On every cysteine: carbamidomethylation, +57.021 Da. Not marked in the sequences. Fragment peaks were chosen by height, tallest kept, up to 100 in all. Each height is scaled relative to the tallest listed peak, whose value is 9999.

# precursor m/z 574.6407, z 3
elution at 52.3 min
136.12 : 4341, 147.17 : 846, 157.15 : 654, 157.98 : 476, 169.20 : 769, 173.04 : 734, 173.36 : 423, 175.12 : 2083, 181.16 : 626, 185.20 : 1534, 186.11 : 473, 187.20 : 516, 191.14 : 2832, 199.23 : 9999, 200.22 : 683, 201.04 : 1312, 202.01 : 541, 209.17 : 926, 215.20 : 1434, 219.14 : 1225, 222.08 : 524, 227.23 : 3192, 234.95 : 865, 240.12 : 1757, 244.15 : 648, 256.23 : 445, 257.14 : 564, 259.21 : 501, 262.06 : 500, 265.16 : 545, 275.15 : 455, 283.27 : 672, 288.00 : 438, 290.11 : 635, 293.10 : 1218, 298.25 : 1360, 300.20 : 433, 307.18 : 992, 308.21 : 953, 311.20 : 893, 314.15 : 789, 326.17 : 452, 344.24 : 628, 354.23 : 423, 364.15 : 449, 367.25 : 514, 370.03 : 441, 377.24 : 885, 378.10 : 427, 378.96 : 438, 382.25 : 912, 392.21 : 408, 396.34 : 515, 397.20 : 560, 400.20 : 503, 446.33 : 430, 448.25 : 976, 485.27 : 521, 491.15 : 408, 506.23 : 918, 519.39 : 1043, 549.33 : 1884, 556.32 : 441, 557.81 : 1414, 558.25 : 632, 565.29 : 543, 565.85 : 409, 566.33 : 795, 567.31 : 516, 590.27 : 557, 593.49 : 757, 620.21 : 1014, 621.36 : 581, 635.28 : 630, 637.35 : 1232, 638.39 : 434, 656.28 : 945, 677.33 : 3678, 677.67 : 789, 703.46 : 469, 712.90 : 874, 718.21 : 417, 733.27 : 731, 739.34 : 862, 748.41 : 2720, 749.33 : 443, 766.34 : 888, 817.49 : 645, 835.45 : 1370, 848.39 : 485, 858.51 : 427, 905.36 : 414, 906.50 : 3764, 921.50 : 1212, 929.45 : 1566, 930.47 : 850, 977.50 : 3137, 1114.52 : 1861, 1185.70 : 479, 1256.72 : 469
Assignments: 157.15 y1-H2O; 175.12 y1; 185.20 b4²⁺; 199.23 a2; 209.17 b2-H2O; 227.23 b2; 298.25 b3; 448.25 b5-H2O; 506.23 y4; 519.39 b6-H2O; 557.81 y10²⁺; 593.49 y11²⁺; 635.28 y5; 677.33 y13²⁺; 712.90 y14²⁺; 748.41 y6; 749.33 y6+i; 817.49 y7-H2O; 835.45 y7; 906.50 y8; 977.50 y9; 1114.52 y10; 1185.70 y11; 1256.72 y12
Rank 1: LIAAPAAHAASIETTER
Reliability: 0.99
Modifications: none
Mass error: -6.1 ppm
Intensity explained: 43%
Cleavages seen: 13 of 16
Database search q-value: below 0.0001
Protein: Nucleoporin Nup133/Nup155-like C-terminal domain-containing protein (AB1Y20_014887, A0AB34JWT0)
Observed mass: 1720.900 Da
Order taken from the database: T14-E16

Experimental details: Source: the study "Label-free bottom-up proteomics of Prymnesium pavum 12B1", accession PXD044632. The origin of the sample is Prymnesium parvum. Sample conditions: strain: 12B1; material: lyophilized cell pellet; extract: tryptic peptides (urea/SDS lysate). Digestion was done with trypsin. Peptides were fragmented with HCD and the spectra were recorded on Orbitrap Fusion. The fragment scans are low resolution (about ±0.5 m/z).